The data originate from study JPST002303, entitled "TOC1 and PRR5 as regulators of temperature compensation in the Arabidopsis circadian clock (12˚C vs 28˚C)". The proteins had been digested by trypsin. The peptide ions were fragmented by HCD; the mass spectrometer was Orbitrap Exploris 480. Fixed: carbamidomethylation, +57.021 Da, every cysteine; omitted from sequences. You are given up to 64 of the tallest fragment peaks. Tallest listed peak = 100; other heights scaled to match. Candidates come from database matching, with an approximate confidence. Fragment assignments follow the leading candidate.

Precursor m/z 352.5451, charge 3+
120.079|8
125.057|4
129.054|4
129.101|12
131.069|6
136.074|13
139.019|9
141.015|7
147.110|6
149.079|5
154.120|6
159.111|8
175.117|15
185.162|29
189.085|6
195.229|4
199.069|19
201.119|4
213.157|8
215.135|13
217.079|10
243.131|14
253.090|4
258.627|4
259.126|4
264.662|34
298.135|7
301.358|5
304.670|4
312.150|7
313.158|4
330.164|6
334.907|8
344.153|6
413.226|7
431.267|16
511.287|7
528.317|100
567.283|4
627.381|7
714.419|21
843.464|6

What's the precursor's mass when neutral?
A neutral mass of 1054.613 Da follows from (m/z − 1.00728) × 3.

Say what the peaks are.
175.12 y1 | 431.27 y4 | 528.32 y5 | 264.66 y5 2+ | 627.38 y6 | 714.42 y7 | 843.46 y8 | 213.16 b2 | 511.29 y5-NH3 | 413.23 y8-H2O 2+ | 185.16 a2 | 189.09 int ES-CO | 199.07 int ES-H2O | 215.14 int LE-CO | 217.08 int ES | 243.13 int LE | 312.15 int LES-H2O | 330.16 int LES

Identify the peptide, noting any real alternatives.
  VLESVPGAKR (0.99)